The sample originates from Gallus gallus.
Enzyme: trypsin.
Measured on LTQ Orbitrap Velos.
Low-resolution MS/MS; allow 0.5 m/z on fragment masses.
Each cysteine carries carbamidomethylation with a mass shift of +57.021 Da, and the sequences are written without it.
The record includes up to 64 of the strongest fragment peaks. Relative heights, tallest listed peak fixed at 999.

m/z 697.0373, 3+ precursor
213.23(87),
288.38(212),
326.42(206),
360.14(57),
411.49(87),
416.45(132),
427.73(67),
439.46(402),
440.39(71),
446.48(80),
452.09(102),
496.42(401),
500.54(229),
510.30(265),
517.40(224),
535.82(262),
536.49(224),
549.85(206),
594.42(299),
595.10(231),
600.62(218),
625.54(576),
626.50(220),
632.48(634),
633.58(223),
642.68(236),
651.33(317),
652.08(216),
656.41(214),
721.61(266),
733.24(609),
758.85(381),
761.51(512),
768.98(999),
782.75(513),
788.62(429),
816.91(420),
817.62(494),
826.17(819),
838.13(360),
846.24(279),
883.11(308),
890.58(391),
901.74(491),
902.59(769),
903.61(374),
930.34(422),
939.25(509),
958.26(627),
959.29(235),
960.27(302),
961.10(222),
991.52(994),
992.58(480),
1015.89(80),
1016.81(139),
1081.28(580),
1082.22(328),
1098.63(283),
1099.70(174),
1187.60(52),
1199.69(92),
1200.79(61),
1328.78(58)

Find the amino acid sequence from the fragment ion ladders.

Since the precursor at m/z 697.0373 has charge 3+, its neutral mass is 2088.090 Da.

y ions, from the C-terminus, starting at water plus a proton (19.018):
y2 288.38: +269.36 = a gap that may be L/I + R (this step gives no order)
y3 416.45: +128.07 = K/Q
y4 517.40: +100.95 = T
y5 632.48: +115.08 = D
y6 761.51: +129.03 = E
y7 890.58: +129.07 = E
y8 991.52: +100.94 = T
y10 1187.60: +196.08 = a gap that may be P + V (this step gives no order)
Beyond the last y ion, up to the whole peptide (MH+): 901.50 = residues left unassigned

b series from the N-terminal end, starting value H+ (1.007):
b2 213.23: +212.22 = a gap that may be D + P, or L/I + V (this step gives no order)
b3 326.42: +113.19 = L/I
b4 439.46: +113.04 = L/I
b5 625.54: +186.08 = W
b6 788.62: +163.08 = Y
b7 902.59: +113.97 = N
b9 1098.63: +196.04 = a gap that may be P + V (this step gives no order)
b10 1199.69: +101.06 = T
b11 1328.78: +129.09 = E

Putting the steps together: <212.22>LLWYN<196.04>TEEDT(K/Q)<269.36>. This is not a full sequence. Each L may be isoleucine.

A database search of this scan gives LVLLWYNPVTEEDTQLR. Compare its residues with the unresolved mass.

212.22 Da is LV, whose residues add up to 212.152.
196.04 Da is PV, whose residues add up to 196.121.
269.36 Da is LR, whose residues add up to 269.185.
The whole peptide comes to 2088.089 Da, against 2088.090 measured.

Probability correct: 0.99
Fragment annotation: 213.23 -> b2, 288.38 -> y2, 326.42 -> b3, 411.49 -> a4, 416.45 -> y3, 439.46 -> b4, 440.39 -> b4 iso1, 452.09 -> b7++, 496.42 -> y8++, 500.54 -> b8++, 517.40 -> y4, 549.85 -> b9++, 594.42 -> y10++, 600.62 -> b10++, 625.54 -> b5, 626.50 -> b5 iso1, 632.48 -> y5, 633.58 -> y5 iso1, 642.68 -> y11-H2O++, 651.33 -> y11++, 733.24 -> y12++, 761.51 -> y6, 788.62 -> b6, 826.17 -> y13++, 890.58 -> y7, 901.74 -> b15++, 902.59 -> b7, 903.61 -> b7 iso1, 939.25 -> y15++, 958.26 -> b16++, 991.52 -> y8, 992.58 -> y8 iso1, 1098.63 -> b9, 1099.70 -> b9 iso1, 1187.60 -> y10, 1199.69 -> b10, 1200.79 -> b10 iso1, 1328.78 -> b11